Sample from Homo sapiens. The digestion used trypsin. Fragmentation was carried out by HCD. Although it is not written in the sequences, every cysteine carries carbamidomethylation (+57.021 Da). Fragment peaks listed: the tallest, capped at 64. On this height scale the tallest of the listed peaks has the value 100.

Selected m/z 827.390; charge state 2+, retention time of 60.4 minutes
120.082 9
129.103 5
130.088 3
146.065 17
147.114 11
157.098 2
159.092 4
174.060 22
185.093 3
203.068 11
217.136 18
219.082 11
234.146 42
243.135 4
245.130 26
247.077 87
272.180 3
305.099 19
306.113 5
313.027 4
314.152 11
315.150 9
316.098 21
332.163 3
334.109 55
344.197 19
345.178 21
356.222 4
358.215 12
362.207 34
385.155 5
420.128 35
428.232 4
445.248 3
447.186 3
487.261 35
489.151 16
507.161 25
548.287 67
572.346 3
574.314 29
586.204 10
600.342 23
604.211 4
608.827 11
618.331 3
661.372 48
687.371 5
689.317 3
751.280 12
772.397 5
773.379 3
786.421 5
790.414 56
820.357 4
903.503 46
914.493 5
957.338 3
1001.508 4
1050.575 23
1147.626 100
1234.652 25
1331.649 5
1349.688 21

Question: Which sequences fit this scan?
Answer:
1) [+42.0106]-MMDSPFLELWQSK (confident)

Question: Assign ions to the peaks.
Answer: 1147.63 is y9+ | 247.08 is int. MD | 548.29 is y4+ | 790.41 is y6+ | 334.11 is int. MDS | 661.37 is y5+ | 903.50 is y7+ | 234.15 is y2+ | 420.13 is b3+ | 487.26 is int. PFLE | 362.21 is y3+ | 574.31 is y9++ | 245.13 is int. PF | 1234.65 is y10+ | 507.16 is b4+ | 600.34 is int. PFLEL | 1050.58 is y8+ | 174.06 is b1+ | 1349.69 is y11+ | 345.18 is y3-NH3+ | 316.10 is int. MDS-H2O | 305.10 is b2+ | 344.20 is y3-H2O+ | 217.14 is int. PF-CO | 146.07 is a1+ | 489.15 is b4-H2O+ | 358.22 is int. PFL | 751.28 is b6+ | 314.15 is int. SPF-H2O | 608.83 is y10-H2O++ | 203.07 is int. DS | 147.11 is y1+ | 219.08 is int. MD-CO | 586.20 is b5-H2O+ | 315.15 is int. WQ | 120.08 is immonium F | 786.42 is int. PFLELW | 129.10 is y1-H2O+ | 772.40 is y6-H2O+ | 604.21 is b5+ | 243.14 is int. LE | 428.23 is int. LWQ | 356.22 is int. LEL | 159.09 is immonium W | 332.16 is int. SPF | 130.09 is y1-NH3+ | 185.09 is int. SP | 773.38 is y6-NH3+ | 445.25 is int. SPFL | 157.10 is int. SP-CO